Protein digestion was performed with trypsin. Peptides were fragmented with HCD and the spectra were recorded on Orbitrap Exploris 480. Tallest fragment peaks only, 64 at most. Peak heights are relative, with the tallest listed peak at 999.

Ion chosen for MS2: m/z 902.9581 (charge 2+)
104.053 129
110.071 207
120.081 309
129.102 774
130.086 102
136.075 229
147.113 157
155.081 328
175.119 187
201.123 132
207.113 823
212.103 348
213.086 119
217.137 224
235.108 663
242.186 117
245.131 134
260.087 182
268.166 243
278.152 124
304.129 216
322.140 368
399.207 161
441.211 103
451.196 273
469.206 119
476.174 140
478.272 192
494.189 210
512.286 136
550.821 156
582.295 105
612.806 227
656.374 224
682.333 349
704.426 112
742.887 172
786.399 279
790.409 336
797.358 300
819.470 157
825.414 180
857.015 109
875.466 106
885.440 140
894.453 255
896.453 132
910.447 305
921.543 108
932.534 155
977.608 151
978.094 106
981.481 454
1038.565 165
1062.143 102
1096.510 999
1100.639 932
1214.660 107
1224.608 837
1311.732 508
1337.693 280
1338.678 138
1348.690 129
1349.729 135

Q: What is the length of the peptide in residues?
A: Residues: 17.

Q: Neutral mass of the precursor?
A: The calculation (m/z − 1.00728) × 2 returns 1803.902 Da.

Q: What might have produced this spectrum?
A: SFSGDPNPALDLITVMK
Match probability: 99%

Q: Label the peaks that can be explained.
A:
| m/z | ion |
|---|---|
| 1100.639 | y10 |
| 207.113 | a2 |
| 129.102 | y1-H2O |
| 235.108 | b2 |
| 1311.732 | y12 |
| 322.140 | b3 |
| 120.081 | F immonium |
| 894.453 | prec-NH3++ |
| 656.374 | y12++ |
| 304.129 | b3-H2O |
| 494.189 | b5 |
| 478.272 | y4 |
| 260.087 | internal SGD |
| 147.113 | y1 |
| 819.470 | y7 |
| 550.821 | y10++ |
| 932.534 | y8 |
| 476.174 | b5-H2O |
| 104.053 | M immonium |
| 278.152 | y2 |
| 704.426 | y6 |
| 130.086 | y1-NH3 |

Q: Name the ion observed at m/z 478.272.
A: That peak, m/z 478.272, is y4: the last 4 residues (TVMK), charge 1+.